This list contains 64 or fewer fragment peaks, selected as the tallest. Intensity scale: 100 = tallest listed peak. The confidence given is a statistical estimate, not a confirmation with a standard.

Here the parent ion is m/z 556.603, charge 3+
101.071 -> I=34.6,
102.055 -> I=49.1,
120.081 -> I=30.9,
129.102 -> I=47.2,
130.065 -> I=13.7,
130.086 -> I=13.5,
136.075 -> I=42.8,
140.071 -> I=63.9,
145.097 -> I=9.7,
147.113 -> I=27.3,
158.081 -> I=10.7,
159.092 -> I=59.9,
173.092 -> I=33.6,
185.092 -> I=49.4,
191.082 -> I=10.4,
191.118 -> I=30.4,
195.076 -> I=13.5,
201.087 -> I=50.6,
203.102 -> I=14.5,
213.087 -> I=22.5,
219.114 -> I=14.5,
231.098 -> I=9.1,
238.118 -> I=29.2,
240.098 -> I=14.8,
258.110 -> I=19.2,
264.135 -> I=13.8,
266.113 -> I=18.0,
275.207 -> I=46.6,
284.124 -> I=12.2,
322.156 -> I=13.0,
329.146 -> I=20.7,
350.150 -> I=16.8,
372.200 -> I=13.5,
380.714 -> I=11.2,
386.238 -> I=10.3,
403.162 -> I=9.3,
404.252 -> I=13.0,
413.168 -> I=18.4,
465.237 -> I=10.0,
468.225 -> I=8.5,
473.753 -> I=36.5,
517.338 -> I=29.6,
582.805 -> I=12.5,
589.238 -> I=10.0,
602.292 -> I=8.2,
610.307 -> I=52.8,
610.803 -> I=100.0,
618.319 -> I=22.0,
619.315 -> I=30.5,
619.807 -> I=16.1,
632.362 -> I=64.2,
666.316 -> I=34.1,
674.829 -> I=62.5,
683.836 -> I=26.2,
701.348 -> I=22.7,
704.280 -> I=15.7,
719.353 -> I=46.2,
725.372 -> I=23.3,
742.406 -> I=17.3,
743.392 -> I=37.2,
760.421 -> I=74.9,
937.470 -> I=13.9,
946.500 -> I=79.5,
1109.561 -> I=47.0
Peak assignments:
* 147.113 = y(1) +K
* 275.207 = y(2) +K
* 404.252 = y(3) +E
* 517.338 = y(4) +L
* 632.362 = y(5) +D
* 760.421 = y(6) +Q
* 380.714 = y(6)^2
* 946.500 = y(7) +W
* 473.753 = y(7)^2
* 1109.561 = y(8) +Y
* 619.315 = y(9)^2 +Q
* 683.836 = y(10)^2 +E
* 719.353 = y(11)^2 +A
* 231.098 = b(2) +ET
* 129.102 = y(1)-H2O
* 130.086 = y(1)-NH3
* 386.238 = y(3)-H2O
* 742.406 = y(6)-H2O
* 743.392 = y(6)-NH3
* 372.200 = y(6)-NH3^2
* 465.237 = y(7)-NH3^2
* 610.307 = y(9)-H2O^2
* 610.803 = y(9)-NH3^2
* 674.829 = y(10)-H2O^2
* 213.087 = b(2)-H2O
* 284.124 = b(3)-H2O
* 413.168 = b(4)-H2O
* 102.055 = a(1)
* 203.102 = a(2)
* 145.097 = int. TA-CO
* 173.092 = int. TA
* 201.087 = int. AE
* 240.098 = int. EQ-H2O
* 258.110 = int. EQ
* 322.156 = int. YW-CO
* 329.146 = int. AEQ
* 350.150 = int. YW
* 101.071 = imm Q
* 136.075 = imm Y
* 159.092 = imm W
Top hit: ETAEQYWQDLEKK (prob. 0.99)
Formula: C74H110N18O26
Theoretical neutral mass: 1666.7839 Da
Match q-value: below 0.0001
Taxon: Akkermansia muciniphila
Measured neutral mass: 1666.787 Da
Residues the ladder does not order: E1-T2

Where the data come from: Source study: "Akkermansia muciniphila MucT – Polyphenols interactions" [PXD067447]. Origin (species): Akkermansia muciniphila ATCC BAA-835. Experimental condition: strain: MucT (ATCC BAA-835); material: cells; medium: basal medium; treatment: vehicle control; time: 21 h. Protein digestion was performed with trypsin. Measured on Orbitrap Exploris 480 (HCD).